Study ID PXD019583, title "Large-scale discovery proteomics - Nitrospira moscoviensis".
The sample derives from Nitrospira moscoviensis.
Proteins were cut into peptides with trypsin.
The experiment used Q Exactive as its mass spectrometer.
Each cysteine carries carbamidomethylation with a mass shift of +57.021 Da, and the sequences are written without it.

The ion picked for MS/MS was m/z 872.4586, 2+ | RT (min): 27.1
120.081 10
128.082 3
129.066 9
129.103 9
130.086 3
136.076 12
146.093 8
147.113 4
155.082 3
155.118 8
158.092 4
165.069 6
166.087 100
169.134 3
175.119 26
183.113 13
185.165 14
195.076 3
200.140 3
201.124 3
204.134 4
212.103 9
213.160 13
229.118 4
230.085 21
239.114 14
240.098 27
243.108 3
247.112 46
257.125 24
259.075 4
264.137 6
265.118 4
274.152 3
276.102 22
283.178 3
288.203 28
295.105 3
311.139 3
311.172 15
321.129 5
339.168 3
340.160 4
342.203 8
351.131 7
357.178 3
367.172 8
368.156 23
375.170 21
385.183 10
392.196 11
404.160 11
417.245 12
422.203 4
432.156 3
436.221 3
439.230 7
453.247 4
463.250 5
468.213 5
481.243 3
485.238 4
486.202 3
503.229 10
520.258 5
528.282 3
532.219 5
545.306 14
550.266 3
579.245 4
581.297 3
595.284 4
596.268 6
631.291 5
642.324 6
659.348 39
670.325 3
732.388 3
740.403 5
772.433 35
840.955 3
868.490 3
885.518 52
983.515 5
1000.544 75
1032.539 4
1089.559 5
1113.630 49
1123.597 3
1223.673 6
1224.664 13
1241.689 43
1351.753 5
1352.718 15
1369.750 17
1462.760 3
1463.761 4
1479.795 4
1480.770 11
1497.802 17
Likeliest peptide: VM[Oxidation]QQQIDLLNQELR, confident, 99%
Mods: oxidation on M2
Chemical formula: C73H126N22O25S
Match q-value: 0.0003
From protein: Lipoprotein (NITMOv2_3711, A0A0K2GGL1)
Residues: 68-81
Measured neutral mass: 1742.903 Da
Peak labels:
158.092	y1-NH3
175.119	y1
183.113	b2-CH4SO
201.124	int(ID-CO)
229.118	int(ID)
243.108	int(NQ)
247.112	b2
257.125	int(QQ)
276.102	int(M[Oxidation]Q)
288.203	y2
311.172	b3-CH4SO
342.203	int(IDL)
357.178	int(QID)
375.170	b3
385.183	int(QQQ)
404.160	int(M[Oxidation]QQ)
417.245	y3
439.230	b4-CH4SO
485.238	int(QQID)
486.202	b4-NH3
503.229	b4
528.282	y4-NH3
532.219	int(M[Oxidation]QQQ)
545.306	y4
631.291	b5
642.324	y5-NH3
659.348	y5
740.403	y12-H2O++
772.433	y6
868.490	y7-NH3
885.518	y7
983.515	y8-NH3
1000.544	y8
1113.630	y9
1223.673	y10-H2O
1224.664	y10-NH3
1241.689	y10
1352.718	y11-NH3
1369.750	y11
1479.795	y12-H2O
1480.770	y12-NH3
1497.802	y12